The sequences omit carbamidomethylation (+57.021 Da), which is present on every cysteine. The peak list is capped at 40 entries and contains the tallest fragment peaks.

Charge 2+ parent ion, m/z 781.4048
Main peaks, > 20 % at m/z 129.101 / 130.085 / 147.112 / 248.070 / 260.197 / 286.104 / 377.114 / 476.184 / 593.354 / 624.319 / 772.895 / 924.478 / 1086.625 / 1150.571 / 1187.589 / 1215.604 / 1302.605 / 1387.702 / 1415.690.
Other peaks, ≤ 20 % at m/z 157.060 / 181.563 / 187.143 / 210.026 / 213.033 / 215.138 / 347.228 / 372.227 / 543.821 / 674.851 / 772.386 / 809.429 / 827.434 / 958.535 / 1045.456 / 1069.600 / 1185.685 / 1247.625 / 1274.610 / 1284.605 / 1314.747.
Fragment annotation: y1 +K = 147.112, y2 +L = 260.197, y3 +S = 347.228, y10 = 1086.625, y10^2 = 543.821, y11 +V = 1185.685, y11^2 = 593.354, y12 +E = 1314.747, b2 +SC = 248.070, b3 +E = 377.114, b4 +V = 476.184, b12 = 1302.605, b13 +L = 1415.690, y1-18 = 129.101, y1-17 = 130.085, y10-17 = 1069.600, b12-18 = 1284.605, a12 = 1274.610, a13 = 1387.702, parent-18^2 = 772.386, parent-17^2 = 772.895
Candidate: SCEVPTRLNSASLK, probable
Elemental formula: C64H112N20O23S
Calculated mass: 1560.7930 Da
Intensity explained: 60%
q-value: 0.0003
Protein: Complement decay-accelerating factor (CD55, P08174)
Residues: 97-110
Taxon: Homo sapiens
Precursor neutral mass: 1560.795 Da
Stretches of unproven order: S1-C2, P5-A11

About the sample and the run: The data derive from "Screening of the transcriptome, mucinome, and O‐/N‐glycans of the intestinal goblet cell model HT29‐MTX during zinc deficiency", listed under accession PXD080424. The sample analysed here came from Homo sapiens. Peptides were produced with trypsin as the protease. Which instrument and fragmentation? Orbitrap Eclipse and HCD.